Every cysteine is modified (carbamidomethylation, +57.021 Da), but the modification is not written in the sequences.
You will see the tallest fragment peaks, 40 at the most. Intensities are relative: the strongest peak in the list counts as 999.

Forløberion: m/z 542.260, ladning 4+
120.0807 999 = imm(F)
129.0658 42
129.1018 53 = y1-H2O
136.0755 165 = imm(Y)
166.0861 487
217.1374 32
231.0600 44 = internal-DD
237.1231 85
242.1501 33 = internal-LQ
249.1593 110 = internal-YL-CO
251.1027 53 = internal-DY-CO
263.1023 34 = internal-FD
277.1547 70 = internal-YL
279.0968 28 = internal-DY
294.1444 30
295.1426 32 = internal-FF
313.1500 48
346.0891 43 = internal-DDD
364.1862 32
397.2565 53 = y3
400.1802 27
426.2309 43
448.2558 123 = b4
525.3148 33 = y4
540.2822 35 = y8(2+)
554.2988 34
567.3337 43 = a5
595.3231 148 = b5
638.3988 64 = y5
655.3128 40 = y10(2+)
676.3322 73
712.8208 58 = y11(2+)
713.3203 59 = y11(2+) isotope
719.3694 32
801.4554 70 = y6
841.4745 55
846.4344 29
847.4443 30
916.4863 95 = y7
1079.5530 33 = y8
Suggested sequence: KYGVFFDDDYDYLQHLK
Est. probability: 99%
Modifications: none
Bond coverage: 10 of 16
Taxon: Homo sapiens
Residues whose order the peaks leave open: K1-V4, H15-K17

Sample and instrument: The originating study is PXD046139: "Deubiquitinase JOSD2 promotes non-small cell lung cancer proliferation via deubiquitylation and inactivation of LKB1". Species of origin: Homo sapiens. Recorded for this sample: material: cell lysate affinity pull-down. enzyme=trypsin. Instrument and fragmentation method: Q Exactive Plus, HCD.